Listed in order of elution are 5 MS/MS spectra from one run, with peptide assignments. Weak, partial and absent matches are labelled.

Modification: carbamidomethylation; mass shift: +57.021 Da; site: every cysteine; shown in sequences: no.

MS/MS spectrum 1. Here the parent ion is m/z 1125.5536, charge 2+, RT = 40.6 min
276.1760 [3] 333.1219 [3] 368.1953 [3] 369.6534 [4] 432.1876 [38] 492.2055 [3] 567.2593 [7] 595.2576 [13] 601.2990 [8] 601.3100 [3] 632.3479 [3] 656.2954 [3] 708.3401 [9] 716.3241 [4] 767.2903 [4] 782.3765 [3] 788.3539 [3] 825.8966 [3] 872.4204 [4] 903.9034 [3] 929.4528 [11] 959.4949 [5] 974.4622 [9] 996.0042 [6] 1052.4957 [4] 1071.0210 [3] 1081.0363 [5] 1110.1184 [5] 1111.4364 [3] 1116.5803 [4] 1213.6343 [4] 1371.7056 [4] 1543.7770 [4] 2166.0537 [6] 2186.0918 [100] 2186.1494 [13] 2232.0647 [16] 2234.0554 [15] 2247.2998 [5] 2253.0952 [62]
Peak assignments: 601.2990 y(4)+; 716.3241 y(5)+; 872.4204 y(6)+; 929.4528 y(7)+; 959.4949 y(17)++; 333.1219 b(3)+; 432.1876 b(4)+; 595.2576 b(5)+; 708.3401 b(6)+; 1052.4957 b(19)++; 368.1953 b(4)-CH4SO+; 974.4622 b(10)-CH4SO+; 567.2593 a(5)+
Putative IDs:
  M[Oxidation]NAVYLGDASLGLGRDYYQK (prob. 90%)

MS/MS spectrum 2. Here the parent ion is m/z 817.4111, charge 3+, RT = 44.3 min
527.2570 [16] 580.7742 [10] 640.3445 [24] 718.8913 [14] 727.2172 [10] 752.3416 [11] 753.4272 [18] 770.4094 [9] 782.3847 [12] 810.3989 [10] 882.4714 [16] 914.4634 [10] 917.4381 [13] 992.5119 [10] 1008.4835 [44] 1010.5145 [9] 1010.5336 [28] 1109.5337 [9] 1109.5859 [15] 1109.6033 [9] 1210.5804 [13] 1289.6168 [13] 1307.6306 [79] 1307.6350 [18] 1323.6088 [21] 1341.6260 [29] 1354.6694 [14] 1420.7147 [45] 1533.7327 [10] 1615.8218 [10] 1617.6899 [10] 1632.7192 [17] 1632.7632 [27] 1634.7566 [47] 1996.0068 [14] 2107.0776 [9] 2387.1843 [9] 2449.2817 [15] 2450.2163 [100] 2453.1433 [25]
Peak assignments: 527.2570 y(4)+; 640.3445 y(5)+; 753.4272 y(6)+; 882.4714 y(7)+; 1010.5336 y(8)+; 1109.6033 y(9)+; 1996.0068 y(17)+; 1341.6260 b(12)+; 992.5119 y(8)-H2O+; 1323.6088 b(12)-H2O+; 2450.2163 prec+
Putative IDs:
  [Gln->pyro-Glu]-QTLEDEEGKNITVQEILDQHK (prob. 90%)
Looks chimeric with: VNLPTTPEIFQSCK, charge 2, m/z 817.41; its peaks: 782.3847 y(6)+; 1008.4835 y(8)+; 1109.5337 y(9)+; 1210.5804 y(10)+; 1307.6350 y(11)+; 1420.7147 y(12)+

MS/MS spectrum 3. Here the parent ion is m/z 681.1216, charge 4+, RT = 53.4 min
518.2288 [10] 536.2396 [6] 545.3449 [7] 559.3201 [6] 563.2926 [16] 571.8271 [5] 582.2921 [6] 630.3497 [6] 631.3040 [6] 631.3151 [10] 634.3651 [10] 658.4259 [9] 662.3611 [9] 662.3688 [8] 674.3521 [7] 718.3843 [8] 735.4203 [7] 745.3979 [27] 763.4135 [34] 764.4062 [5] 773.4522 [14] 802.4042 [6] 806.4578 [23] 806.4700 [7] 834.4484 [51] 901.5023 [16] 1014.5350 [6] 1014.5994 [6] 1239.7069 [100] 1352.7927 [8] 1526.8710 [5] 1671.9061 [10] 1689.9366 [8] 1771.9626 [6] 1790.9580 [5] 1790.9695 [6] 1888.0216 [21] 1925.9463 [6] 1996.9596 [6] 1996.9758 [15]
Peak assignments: 545.3449 y(4)+; 658.4259 y(5)+; 773.4522 y(6)+; 901.5023 y(7)+; 1014.5994 y(8)+; 571.8271 y(10)++; 1239.7069 y(11)+; 1352.7927 y(12)+; 1526.8710 y(14)+; 1689.9366 y(15)+; 1790.9695 y(16)+; 1888.0216 y(17)+; 563.2926 b(5)+; 662.3611 b(6)+; 763.4135 b(7)+; 834.4484 b(8)+; 1671.9061 y(15)-H2O+; 745.3979 b(7)-H2O+; 1014.5350 b(10)-H2O+; 634.3651 a(6)+; 735.4203 a(7)+; 806.4578 a(8)+; 536.2396 internal PTYSS; 582.2921 internal PGALQD
Putative IDs:
  RFTGTVTAPTYSSIPGALQDILKER (prob. 99%)

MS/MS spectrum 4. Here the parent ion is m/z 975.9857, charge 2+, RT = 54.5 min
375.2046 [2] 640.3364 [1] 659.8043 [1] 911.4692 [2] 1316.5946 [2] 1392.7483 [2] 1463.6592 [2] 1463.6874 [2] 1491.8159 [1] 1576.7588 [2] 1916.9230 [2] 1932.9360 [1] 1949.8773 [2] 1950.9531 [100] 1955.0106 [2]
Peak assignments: 375.2046 y(3)+; 1316.5946 b(11)+; 1463.6592 b(12)+; 1576.7588 b(13)+; 1950.9531 prec+
Putative IDs:
  RTDLMNVEPMEFIMPK (prob. 60%)
  anything else (prob. 40%)

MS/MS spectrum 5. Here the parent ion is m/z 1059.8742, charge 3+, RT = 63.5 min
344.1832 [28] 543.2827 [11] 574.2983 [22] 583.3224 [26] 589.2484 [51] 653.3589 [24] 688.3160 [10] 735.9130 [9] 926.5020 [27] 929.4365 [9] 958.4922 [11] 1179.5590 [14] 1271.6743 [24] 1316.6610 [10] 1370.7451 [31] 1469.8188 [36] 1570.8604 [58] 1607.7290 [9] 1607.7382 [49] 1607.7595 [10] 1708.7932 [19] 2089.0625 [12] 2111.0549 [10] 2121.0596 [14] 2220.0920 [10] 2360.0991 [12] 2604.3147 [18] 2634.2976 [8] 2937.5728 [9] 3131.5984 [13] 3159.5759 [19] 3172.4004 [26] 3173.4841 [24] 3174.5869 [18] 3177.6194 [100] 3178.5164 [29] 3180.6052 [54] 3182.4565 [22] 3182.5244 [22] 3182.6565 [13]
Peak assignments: 574.2983 y(5)+; 958.4922 y(9)+; 1607.7382 y(14)+; 1708.7932 y(15)+; 2634.2976 y(23)+; 1271.6743 b(11)+; 1370.7451 b(12)+; 1469.8188 b(13)+; 1570.8604 b(14)+; 2089.0625 b(18)+; 2220.0920 b(19)+; 2604.3147 b(23)+
Putative IDs:
  AVIMEPIM[Oxidation]KLEVVTPEEYMGDIVGDLNR (prob. 60%)
  AVIM[Oxidation]EPIMKLEVVTPEEYMGDIVGDLNR (prob. 30%)
Same sequence; the site is what is uncertain.

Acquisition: The sample is from Chryseobacterium nematophagum. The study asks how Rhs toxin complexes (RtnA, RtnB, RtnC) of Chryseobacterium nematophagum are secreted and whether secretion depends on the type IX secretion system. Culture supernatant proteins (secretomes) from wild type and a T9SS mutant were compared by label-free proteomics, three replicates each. Sample conditions: material: culture supernatant (secreted proteins); time: overnight culture; extract: TCA precipitation. The protease used was trypsin. MS instrument: timsTOF HT.